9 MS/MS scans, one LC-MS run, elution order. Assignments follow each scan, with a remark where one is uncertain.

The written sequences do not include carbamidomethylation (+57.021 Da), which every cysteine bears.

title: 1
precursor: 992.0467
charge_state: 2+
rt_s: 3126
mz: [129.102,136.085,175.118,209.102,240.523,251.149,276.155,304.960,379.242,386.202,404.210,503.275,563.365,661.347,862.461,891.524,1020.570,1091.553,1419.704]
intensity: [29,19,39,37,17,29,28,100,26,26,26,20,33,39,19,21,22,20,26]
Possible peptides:
#1 KLHALSQIETSIGTVQEK with an M+1 precursor, 0.90
Modified residues: none
Theoretical neutral mass: 1981.0844 Da
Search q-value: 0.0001
Explained peaks: 661.347 -> y6; 209.102 -> internal-HA; 563.365 -> b5; 251.149 -> internal-LH; 129.102 -> y1-H2O; 276.155 -> y2; 1419.704 -> y13; 404.210 -> y3; 386.202 -> y3-H2O; 379.242 -> b3; 1020.570 -> b9; 891.524 -> b8; 1091.553 -> y10; 503.275 -> y4; 862.461 -> y16-NH3 2+

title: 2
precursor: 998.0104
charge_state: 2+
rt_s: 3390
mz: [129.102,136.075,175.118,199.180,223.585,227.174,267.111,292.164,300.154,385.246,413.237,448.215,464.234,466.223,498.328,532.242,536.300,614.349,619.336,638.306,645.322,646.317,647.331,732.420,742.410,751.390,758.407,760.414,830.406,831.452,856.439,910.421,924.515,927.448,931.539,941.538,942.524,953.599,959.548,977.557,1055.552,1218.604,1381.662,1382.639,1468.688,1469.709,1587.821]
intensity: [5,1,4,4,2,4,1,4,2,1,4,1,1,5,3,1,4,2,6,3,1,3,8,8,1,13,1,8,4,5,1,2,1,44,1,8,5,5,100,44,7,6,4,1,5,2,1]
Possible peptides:
#1 LLEGLSYYKPPSPSSAER with an M+1 precursor, 0.99
Modified residues: none
Theoretical neutral mass: 1993.0157 Da
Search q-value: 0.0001
Explained peaks: 927.448 -> y9; 1055.552 -> y10; 1218.604 -> y11; 1468.688 -> y13; 175.118 -> y1; 199.180 -> a2; 227.174 -> b2; 413.237 -> b4; 1381.662 -> y12; 830.406 -> y8; 646.317 -> y6; 910.421 -> y9-NH3; 300.154 -> internal-LEG; 136.075 -> immonium Y; 385.246 -> a4; 532.242 -> y5-NH3; 464.234 -> y9 2+; 758.407 -> b7-H2O

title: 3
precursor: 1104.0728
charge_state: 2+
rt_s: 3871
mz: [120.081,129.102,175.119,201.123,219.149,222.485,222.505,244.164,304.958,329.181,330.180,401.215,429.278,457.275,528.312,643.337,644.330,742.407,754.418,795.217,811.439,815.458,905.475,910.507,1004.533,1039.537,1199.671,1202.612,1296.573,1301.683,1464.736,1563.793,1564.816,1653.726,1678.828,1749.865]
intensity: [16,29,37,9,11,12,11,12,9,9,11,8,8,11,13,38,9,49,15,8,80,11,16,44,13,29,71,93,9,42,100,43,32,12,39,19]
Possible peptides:
#1 KAGSLADVYVYEVGPGPGGITR with an M+1 precursor, 0.99
Modified residues: none
Theoretical neutral mass: 2205.1430 Da
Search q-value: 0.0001
Explained peaks: 1464.736 -> y14; 1202.612 -> y12; 811.439 -> y9; 742.407 -> b8; 910.507 -> y10; 1563.793 -> y15; 1301.683 -> y13; 1678.828 -> y16; 643.337 -> b7; 175.119 -> y1; 1039.537 -> y11; 1749.865 -> y17; 905.475 -> b9; 754.418 -> y8; 1004.533 -> b10; 528.312 -> b6; 457.275 -> b5; 201.123 -> internal-SL; 329.181 -> internal-AGSL; 429.278 -> a5

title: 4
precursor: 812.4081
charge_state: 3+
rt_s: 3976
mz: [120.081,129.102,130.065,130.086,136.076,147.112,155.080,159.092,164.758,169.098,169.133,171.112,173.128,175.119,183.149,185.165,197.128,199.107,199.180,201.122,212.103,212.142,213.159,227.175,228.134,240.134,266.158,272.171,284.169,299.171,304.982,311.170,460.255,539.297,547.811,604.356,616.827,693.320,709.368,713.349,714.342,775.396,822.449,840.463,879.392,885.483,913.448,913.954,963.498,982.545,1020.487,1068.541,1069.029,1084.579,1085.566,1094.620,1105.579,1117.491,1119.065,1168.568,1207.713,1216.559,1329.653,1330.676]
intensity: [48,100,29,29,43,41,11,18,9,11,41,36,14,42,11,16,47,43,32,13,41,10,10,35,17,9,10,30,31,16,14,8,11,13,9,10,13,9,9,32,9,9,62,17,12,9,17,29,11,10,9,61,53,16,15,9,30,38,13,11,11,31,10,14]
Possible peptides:
#1 LLLSHGSNPWLVDNDGMTSLHK with an M+1 precursor, 0.90
Modified residues: none
Theoretical neutral mass: 2433.2111 Da
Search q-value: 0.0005
Explained peaks: 129.102 -> y1-H2O; 822.449 -> b8; 147.112 -> y1; 1117.491 -> y10; 227.175 -> b2; 199.180 -> a2; 284.169 -> y2; 1216.559 -> y11; 1105.579 -> b10; 130.086 -> y1-NH3; 159.092 -> immonium W; 460.255 -> b9 2+; 266.158 -> y2-H2O; 1329.653 -> y12

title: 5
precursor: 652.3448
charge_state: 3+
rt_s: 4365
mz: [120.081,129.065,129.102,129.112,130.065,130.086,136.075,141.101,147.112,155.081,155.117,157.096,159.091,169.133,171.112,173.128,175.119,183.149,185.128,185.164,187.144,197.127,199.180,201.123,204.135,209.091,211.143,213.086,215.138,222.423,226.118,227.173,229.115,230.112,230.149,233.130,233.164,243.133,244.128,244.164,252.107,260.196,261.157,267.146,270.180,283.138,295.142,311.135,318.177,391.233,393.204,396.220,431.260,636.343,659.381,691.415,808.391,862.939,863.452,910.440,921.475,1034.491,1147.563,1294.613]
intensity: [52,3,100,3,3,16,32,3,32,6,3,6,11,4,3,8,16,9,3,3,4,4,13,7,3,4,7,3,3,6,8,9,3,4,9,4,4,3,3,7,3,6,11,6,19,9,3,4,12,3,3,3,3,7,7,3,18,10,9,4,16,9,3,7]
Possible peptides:
#1 TKYEDLRLEDLFIGNK with an M+1 precursor, 0.90
Modified residues: none
Theoretical neutral mass: 1953.0207 Da
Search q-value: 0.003
Explained peaks: 129.102 -> y1-H2O; 120.081 -> immonium F; 147.112 -> y1; 136.075 -> immonium Y; 130.086 -> y1-NH3; 318.177 -> y3; 261.157 -> y2; 862.939 -> y14 2+; 230.149 -> b2; 659.381 -> y11 2+; 244.128 -> y2-NH3; 691.415 -> y6; 129.112 -> immonium R; 431.260 -> y4

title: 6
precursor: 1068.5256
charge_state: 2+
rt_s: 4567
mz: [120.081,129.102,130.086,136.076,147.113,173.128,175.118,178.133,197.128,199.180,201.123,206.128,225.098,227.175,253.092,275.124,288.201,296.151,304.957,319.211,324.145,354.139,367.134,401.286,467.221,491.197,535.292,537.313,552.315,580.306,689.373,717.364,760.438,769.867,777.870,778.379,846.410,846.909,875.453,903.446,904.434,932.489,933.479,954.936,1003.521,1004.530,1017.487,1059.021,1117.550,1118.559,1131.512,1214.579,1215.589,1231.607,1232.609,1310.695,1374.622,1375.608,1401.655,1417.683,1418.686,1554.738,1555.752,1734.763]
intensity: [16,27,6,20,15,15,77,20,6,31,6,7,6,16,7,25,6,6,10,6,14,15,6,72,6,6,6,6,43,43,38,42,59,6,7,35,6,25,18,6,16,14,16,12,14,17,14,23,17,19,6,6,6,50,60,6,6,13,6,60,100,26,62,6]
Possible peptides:
#1 LITDHHWNNAGDLMDLIR with an M+2 precursor, 0.99
Modified residues: none
Theoretical neutral mass: 2133.0426 Da
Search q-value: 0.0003
Explained peaks: 1418.686 -> y12 13C; 175.118 -> y1; 401.286 -> y3; 1555.752 -> y13 13C; 1417.683 -> y12; 1232.609 -> y11 13C; 760.438 -> y6; 1231.607 -> y11; 552.315 -> a5; 580.306 -> b5; 717.364 -> b6; 689.373 -> a6; 199.180 -> a2; 1554.738 -> y13; 846.909 -> y14 2+ 13C; 275.124 -> internal-HH; 1059.021 -> parent-NH3 2+; 1118.559 -> y10 13C; 875.453 -> y7; 1117.550 -> y10; 1004.530 -> y9 13C; 227.175 -> b2; 354.139 -> internal-TDH; 1003.521 -> y9; 324.145 -> internal-HW; 932.489 -> y8; 1017.487 -> b8; 777.870 -> y13 2+; 253.092 -> internal-DH; 225.098 -> internal-DH-CO; 1215.589 -> y11-NH3 13C; 288.201 -> y2; 296.151 -> internal-HW-CO; 1131.512 -> b9; 1374.622 -> b12; 903.446 -> b7; 846.410 -> y14 2+; 1214.579 -> y11-NH3; 491.197 -> internal-TDHH; 467.221 -> internal-ITDH

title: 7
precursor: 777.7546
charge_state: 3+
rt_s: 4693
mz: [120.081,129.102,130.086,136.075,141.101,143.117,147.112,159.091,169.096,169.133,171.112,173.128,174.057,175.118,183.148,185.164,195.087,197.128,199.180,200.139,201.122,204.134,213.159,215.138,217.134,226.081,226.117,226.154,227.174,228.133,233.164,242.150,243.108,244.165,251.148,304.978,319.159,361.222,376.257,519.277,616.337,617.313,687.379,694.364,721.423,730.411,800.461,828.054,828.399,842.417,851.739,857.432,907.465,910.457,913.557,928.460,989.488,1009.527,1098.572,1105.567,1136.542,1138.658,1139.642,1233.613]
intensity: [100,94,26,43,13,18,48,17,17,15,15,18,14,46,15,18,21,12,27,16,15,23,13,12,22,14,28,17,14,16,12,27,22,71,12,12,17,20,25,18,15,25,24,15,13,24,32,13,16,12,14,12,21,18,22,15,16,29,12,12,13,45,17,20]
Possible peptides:
#1 KTQLLHVFQEDFILNNLEK with an M+2 precursor, 0.55
Explained peaks: 120.081 -> immonium F; 129.102 -> y1-H2O; 147.112 -> y1; 130.086 -> y1-NH3; 617.313 -> y5; 730.411 -> y6; 361.222 -> b6 2+; 721.423 -> b6

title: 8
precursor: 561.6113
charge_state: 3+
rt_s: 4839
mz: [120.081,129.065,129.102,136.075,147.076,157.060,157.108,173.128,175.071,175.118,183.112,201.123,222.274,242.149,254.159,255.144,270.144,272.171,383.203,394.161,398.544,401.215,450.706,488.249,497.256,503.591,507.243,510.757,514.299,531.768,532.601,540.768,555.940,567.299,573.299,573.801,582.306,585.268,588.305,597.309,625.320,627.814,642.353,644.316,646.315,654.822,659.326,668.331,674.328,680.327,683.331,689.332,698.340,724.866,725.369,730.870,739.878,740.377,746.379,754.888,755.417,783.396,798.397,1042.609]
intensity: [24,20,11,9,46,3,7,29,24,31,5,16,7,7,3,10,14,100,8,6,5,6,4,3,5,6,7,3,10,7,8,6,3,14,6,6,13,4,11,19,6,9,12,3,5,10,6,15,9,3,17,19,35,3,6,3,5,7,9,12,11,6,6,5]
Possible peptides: unassigned

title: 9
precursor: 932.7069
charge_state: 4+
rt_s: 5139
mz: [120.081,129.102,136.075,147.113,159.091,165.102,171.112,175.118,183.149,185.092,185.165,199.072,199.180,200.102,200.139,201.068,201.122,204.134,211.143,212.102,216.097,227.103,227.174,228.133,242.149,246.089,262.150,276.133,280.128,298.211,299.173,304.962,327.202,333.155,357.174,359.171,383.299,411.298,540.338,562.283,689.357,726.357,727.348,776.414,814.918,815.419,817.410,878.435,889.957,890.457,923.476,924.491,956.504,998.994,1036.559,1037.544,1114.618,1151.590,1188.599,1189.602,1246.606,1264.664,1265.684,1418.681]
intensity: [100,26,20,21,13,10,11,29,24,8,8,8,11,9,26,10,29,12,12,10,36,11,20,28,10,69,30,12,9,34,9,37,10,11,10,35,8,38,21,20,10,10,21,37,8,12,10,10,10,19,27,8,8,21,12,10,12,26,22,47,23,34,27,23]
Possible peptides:
#1 MNIANTVISQENSSLQSMGTDQLLDLFTLDKDGK with an M+1 precursor, 0.85
Modified residues: none
Theoretical neutral mass: 3725.8128 Da
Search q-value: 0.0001
Explained peaks: 120.081 -> immonium F; 246.089 -> b2; 776.414 -> y7; 359.171 -> b3; 1264.664 -> y11; 923.476 -> y8; 129.102 -> y1-H2O; 1151.590 -> y10; 998.994 -> y18 2+; 727.348 -> b7-NH3; 147.113 -> y1; 562.283 -> y5; 890.457 -> y16 2+ 13C; 204.134 -> y2; 1036.559 -> y9; 726.357 -> b7-H2O; 889.957 -> y16 2+; 357.174 -> internal-DQL; 299.173 -> internal-NIA

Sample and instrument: The sample was sourced from Mus musculus. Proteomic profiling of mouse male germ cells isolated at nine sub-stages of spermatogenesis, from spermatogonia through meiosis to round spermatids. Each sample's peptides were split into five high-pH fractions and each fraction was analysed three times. Conditions of this sample: material: male germ cells; fraction: fraction 4. Proteins were cut into peptides with trypsin. Fragmentation by HCD; spectra measured on Q Exactive HF.